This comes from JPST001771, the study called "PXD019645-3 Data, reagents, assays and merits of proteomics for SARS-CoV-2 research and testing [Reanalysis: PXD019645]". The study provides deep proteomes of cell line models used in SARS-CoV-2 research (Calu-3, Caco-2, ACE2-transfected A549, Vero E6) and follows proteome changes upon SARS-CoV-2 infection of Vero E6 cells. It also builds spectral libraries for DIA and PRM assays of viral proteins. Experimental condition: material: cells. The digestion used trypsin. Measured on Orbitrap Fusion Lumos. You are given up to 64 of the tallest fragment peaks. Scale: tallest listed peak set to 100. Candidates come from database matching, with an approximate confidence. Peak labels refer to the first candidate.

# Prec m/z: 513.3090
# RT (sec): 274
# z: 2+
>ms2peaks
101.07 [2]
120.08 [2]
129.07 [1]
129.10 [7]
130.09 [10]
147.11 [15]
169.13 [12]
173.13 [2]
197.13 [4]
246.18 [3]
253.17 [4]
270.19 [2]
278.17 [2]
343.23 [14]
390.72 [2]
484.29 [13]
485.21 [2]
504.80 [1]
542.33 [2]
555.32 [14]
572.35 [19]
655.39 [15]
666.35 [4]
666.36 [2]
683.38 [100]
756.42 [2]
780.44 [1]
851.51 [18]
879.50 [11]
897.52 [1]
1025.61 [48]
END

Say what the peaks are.
147.11 → y1 +K
246.18 → y2 +V
343.23 → y3 +P
542.33 → y5 +AQ
756.42 → y7 +VD
270.19 → b2 +IR
484.29 → b4 +VD
555.32 → b5 +A
278.17 → b5²⁺
683.38 → b6 +Q
780.44 → b7 +P
390.72 → b7²⁺
879.50 → b8 +V
129.10 → y1-H2O
130.09 → y1-NH3
253.17 → b2-NH3
666.36 → b6-NH3
655.39 → a6
851.51 → a8
504.80 → p-NH3²⁺
1025.61 → p
169.13 → int(PV-CO)
197.13 → int(PV)
101.07 → Imm-Q

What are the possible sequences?
IRVDAQPVK (99%)

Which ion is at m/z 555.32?
The ion b5 accounts for m/z 555.32: the first 5 residues (IRVDA), charge 1+.